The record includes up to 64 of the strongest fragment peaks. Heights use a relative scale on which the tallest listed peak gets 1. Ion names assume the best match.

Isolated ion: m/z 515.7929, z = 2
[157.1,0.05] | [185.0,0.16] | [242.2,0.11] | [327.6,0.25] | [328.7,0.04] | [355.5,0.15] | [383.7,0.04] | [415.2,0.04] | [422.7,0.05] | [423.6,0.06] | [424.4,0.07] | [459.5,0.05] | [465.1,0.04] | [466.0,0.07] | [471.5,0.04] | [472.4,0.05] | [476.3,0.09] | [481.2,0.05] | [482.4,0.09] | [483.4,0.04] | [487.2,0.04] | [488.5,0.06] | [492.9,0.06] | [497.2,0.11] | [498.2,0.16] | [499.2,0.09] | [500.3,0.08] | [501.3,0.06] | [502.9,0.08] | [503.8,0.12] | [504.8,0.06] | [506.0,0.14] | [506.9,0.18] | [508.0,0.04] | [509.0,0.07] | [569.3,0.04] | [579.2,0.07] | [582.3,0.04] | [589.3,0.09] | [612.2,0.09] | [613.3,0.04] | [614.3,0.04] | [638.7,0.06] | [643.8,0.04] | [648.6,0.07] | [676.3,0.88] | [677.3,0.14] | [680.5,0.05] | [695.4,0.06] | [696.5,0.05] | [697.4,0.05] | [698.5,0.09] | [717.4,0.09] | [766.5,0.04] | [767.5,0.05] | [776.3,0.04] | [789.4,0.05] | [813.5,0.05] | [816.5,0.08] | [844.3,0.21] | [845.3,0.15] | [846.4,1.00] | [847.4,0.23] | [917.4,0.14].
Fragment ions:
- y8, 846.4
- y6, 676.3
- y8+i, 847.4
- precursor-H2O^2, 506.9
- b2, 185.0
- y6+i, 677.3
- y9, 917.4
- b3, 242.2
- y5, 589.3
- y4, 476.3
- y7, 789.4
- a2, 157.1
- b8, 813.5
Rank 1: IAGISLEEAK (confidence 0.99)
Mods: none | Chemical formula: C45H79N11O16 | Error: +0.6 ppm | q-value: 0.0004 | Observed mass: 1029.571 Da

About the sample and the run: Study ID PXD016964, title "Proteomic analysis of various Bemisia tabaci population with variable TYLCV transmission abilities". The sample was obtained from Bemisia tabaci. Protease used: trypsin. Acquired on LTQ Orbitrap Velos. MS2 resolution: low (0.5 m/z tolerance).